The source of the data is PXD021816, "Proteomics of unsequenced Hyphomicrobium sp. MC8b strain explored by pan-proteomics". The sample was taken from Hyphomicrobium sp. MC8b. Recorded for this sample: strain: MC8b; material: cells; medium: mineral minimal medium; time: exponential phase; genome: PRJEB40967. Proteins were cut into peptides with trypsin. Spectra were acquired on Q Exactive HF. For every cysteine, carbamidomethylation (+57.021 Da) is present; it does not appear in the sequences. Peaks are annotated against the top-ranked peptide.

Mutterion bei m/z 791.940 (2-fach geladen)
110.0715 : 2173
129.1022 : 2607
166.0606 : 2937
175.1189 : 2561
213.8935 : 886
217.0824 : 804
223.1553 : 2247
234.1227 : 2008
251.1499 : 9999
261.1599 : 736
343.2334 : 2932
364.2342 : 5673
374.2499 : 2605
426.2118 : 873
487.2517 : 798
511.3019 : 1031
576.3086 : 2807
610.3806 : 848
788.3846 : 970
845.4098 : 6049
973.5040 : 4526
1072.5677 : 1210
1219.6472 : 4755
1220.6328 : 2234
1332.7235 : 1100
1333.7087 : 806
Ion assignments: 175.12 [y1]; 374.25 [y3]; 576.31 [y5]; 788.38 [y7]; 845.41 [y8]; 973.50 [y9]; 487.25 [y9 2+]; 1072.57 [y10]; 1219.65 [y11]; 1332.72 [y12]; 251.15 [b2]; 364.23 [b3]; 511.30 [b4]; 223.16 [a2]; 261.16 [internal LF]; 110.07 [immonium H]
Proposed peptide: IHLFVKGPDSDAKR
Probability correct: 99%
Close rivals: none close
Modifications: none; Formula: C71H115N21O20; Share of listed intensity explained: 74%; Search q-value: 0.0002; Protein: Methenyltetrahydromethanopterin cyclohydrolase (mch, N0BBM5); Order taken from the database: I1-H2, P8-D9, S10-D11, A12-K13